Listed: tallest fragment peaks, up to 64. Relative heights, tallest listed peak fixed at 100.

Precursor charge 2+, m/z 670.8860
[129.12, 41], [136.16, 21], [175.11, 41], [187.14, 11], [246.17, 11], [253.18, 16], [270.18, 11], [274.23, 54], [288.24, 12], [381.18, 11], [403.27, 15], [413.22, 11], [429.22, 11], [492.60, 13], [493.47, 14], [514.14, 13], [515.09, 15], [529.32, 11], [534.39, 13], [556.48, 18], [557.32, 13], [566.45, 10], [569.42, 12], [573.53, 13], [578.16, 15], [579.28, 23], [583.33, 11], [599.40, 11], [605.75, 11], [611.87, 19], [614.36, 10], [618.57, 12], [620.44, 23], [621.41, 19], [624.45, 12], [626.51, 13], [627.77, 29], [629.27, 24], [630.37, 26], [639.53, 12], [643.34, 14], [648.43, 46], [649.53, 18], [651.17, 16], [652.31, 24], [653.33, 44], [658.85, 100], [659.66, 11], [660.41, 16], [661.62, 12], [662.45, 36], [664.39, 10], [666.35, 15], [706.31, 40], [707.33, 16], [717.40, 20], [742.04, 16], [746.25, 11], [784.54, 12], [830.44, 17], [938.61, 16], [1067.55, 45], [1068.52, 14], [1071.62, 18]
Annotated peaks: 175.11: y1, 274.23: y2, 403.27: y3, 660.41: y5, 717.40: y6, 830.44: y7, 1071.62: y9, 614.36: y10(2+), 270.18: b2, 624.45: b5, 938.61: b8, 1067.55: b9, 643.34: y5-NH3, 253.18: b2-NH3, 381.18: b3-NH3, 664.39: b6-NH3, 1068.52: b9 isotope
Assignment: LRQLLGQEEVR
Match confidence: 0.99
Modified residues: none | Molecular formula: C57H101N19O18 | Monoisotopic mass: 1339.7572 Da | Matched intensity: 27% | Cleavages seen: 8 of 10 | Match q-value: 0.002 | Neutral mass: 1339.757 Da

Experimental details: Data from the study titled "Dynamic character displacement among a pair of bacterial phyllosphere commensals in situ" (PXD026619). The study covers Rhizobium sp. Leaf68 and Sphingomonas sp. Leaf257. The enzyme used for digestion was trypsin. Instrument: Orbitrap Fusion (fragmentation by HCD). Fragment tolerance: 0.5 m/z.